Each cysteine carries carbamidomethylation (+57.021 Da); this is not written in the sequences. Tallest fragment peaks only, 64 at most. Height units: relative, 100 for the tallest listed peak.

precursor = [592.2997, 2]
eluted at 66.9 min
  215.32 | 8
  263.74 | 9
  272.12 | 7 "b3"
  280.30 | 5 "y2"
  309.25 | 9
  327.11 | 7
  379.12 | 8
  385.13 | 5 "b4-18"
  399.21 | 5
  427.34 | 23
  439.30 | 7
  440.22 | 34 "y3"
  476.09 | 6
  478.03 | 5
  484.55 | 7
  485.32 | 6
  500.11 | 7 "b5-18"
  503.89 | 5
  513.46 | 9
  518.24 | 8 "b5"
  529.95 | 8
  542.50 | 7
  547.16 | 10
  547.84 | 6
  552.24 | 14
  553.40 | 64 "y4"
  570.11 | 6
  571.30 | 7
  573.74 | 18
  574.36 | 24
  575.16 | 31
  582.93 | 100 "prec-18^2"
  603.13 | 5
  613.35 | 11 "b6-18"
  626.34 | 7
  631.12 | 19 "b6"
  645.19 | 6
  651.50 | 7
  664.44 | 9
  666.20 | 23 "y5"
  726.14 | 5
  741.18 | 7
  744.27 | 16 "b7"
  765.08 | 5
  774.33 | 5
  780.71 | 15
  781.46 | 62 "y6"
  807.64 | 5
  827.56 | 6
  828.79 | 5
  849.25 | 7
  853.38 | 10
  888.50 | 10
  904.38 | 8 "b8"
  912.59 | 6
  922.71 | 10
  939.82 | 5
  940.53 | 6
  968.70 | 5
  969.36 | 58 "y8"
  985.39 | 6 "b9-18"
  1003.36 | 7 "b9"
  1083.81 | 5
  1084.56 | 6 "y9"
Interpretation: VDGMDILCVR(+6.02) (99%)
Modifications: a heavy SILAC label on R10 | Error: +1.4 ppm | Explained intensity: 53% | Bonds covered: 9 of 9 | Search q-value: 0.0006 | Observed mass: 1182.585 Da | Residues whose order the peaks leave open: none

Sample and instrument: The analysed material came from Mus musculus. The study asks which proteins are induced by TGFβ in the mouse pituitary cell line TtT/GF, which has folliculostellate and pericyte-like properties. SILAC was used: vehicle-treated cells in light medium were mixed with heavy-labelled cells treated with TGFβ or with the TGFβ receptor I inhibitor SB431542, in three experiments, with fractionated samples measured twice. Sample details: strain: TtT/GF; material: cultured cells; silac mix: vehicle (light) and SB431542 TGFβ receptor I inhibitor (heavy); fraction: fraction 2. Protein cleavage by trypsin. The mass spectrometer used for acquisition was LTQ Orbitrap. Fragment m/z values are accurate only to about 0.5.